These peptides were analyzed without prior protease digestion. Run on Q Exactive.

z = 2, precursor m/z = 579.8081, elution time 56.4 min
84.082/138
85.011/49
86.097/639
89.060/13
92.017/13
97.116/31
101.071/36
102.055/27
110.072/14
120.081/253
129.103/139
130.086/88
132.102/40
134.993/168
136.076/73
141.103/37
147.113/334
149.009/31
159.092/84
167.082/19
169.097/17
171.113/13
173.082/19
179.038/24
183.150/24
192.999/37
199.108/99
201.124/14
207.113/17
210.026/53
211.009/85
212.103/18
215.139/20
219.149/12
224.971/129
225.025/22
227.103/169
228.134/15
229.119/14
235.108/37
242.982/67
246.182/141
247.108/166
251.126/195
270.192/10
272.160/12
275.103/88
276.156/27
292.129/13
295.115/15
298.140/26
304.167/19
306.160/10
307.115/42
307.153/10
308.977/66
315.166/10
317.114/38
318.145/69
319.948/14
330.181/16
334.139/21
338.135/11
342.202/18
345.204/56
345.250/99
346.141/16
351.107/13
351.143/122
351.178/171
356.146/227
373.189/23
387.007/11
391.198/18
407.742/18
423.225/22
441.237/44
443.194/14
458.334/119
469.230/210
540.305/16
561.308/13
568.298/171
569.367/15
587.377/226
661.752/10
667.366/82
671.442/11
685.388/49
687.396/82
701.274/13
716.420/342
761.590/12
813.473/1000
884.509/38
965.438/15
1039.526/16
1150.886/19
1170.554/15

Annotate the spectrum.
[(147.113, "y1 +K"), (246.182, "y2 +V"), (345.250, "y3 +V"), (458.334, "y4 +I"), (587.377, "y5 +E"), (716.420, "y6 +E"), (813.473, "y7 +P"), (884.509, "y8 +A"), (275.103, "b2 +[Gln->pyro-Glu]-QY"), (346.141, "b3 +A"), (443.194, "b4 +P"), (701.274, "b6 +EE"), (129.103, "y1-18"), (130.086, "y1-17"), (569.367, "y5-18"), (247.108, "a2"), (318.145, "a3"), (141.103, "internal-AP-28"), (169.097, "internal-AP"), (199.108, "internal-PE-28"), (207.113, "internal-YA-28"), (227.103, "internal-PE"), (235.108, "internal-YA"), (298.140, "internal-APE"), (338.135, "internal-PEE-18"), (342.202, "internal-EIV"), (356.146, "internal-PEE"), (469.230, "internal-PEEI"), (568.298, "internal-PEEIV"), (667.366, "internal-PEEIVV"), (84.082, "immonium K-17"), (86.097, "immonium L/I"), (101.071, "immonium Q"), (102.055, "immonium E"), (136.076, "immonium Y")]

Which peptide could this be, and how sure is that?
[Gln->pyro-Glu]-QYAPEEIVVK (prob. 0.99)

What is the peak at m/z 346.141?
Ion b3 is the peak at m/z 346.141: the first 3 residues (QYA), charge 1+.

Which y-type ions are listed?
y1, y2, y3, y4, y5, y6, y7 and y8.